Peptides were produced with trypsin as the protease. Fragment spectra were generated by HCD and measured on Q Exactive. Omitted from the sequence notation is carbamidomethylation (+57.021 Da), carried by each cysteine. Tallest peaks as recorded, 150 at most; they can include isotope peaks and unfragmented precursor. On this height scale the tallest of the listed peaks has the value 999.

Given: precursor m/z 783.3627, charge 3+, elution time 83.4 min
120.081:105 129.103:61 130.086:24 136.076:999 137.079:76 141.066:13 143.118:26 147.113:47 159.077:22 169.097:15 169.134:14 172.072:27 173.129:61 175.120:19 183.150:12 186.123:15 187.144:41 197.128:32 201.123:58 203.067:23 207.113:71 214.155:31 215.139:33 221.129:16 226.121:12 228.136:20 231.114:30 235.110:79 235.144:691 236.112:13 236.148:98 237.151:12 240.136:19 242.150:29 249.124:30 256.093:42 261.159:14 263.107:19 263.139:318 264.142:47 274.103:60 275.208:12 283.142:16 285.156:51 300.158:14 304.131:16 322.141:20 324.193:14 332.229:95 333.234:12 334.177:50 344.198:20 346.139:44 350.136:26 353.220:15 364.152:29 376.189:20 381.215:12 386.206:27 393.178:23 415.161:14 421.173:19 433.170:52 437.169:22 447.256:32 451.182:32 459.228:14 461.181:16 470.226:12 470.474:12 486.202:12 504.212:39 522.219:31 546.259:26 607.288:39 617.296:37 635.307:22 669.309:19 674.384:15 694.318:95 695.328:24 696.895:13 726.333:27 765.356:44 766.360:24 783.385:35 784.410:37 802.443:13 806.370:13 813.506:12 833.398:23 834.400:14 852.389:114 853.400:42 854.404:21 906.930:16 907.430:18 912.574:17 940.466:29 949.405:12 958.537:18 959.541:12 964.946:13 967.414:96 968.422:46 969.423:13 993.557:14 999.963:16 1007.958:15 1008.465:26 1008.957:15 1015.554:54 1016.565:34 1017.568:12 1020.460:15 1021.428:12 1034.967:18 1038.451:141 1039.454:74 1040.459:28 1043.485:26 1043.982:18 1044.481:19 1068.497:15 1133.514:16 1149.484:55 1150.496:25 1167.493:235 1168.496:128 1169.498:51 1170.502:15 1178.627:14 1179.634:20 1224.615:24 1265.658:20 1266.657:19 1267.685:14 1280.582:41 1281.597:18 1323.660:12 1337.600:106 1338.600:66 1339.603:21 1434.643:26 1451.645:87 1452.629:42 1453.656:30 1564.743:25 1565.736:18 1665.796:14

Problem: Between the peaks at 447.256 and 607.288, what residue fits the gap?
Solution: Gap: 160.032 | Match: cysteine (C) with carbamidomethylation | Residue mass: 160.031

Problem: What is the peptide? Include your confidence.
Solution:
  VYASDFTLNGIEADSASCDGKK (0.99)

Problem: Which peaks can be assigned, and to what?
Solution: 136.076 Imm-Y; 235.144 a2; 263.139 b2; 1167.493 y11; 1038.451 y10; 1168.496 y11 iso1; 852.389 y8; 1337.600 y13; 120.081 Imm-F; 236.148 a2 iso1; 967.414 y9; 332.229 y3; 694.318 y6; 1451.645 y14; 235.110 internal-YA; 137.079 Imm-Y iso1; 1039.454 y10 iso1; 207.113 internal-YA-CO; 1338.600 y13 iso1; 129.103 y1-H2O; 274.103 internal-ASD; 1149.484 y11-H2O; 1169.498 y11 iso2; 285.156 internal-LNG; 334.177 b3; 264.142 b2 iso1; 147.113 y1; 968.422 y9 iso1; 346.139 internal-DFT-H2O; 765.356 y7; 256.093 internal-ASD-H2O; 1280.582 y12; 187.144 internal-TL-CO; 607.288 y5; 215.139 internal-TL; 451.182 internal-SDFT; 447.256 y4; 197.128 internal-TL-H2O; 231.114 internal-FT-H2O; 249.124 internal-FT; 364.152 internal-DFT; 1040.459 y10 iso2; 172.072 internal-NG; 726.333 y14^2+; 386.206 internal-TLNG; 350.136 internal-SDF; 1008.465 y19^2+ iso1; 1043.485 y20^2+; 1564.743 y15; 1150.496 y11-H2O iso1; 130.086 y1-NH3; 766.360 y7 iso1; 695.328 y6 iso1; 203.067 internal-SD; 833.398 y16^2+; 159.077 internal-AS; 437.169 internal-YASD; 1339.603 y13 iso2; 228.136 internal-LN; 322.141 internal-YAS; 1044.481 y20^2+ iso2; 421.173 internal-ASDF; 669.309 y13^2+; 907.430 y17^2+ iso1; 1043.982 y20^2+ iso1; 1565.736 y15 iso1; 1034.967 y20-NH3^2+; 304.131 internal-YAS-H2O; 221.129 internal-FT-CO; 461.181 internal-CDGK; 906.930 y17^2+; 1170.502 y11 iso3; 186.123 internal-GK; 1007.958 y19^2+; 1068.497 b10; 300.158 internal-GIE; 969.423 y9 iso2; 141.066 internal-AS-H2O; 236.112 internal-YA iso1; 1021.428 y10-NH3; 275.208 y2; 333.234 y3 iso1; 949.405 y9-H2O; 237.151 a2 iso2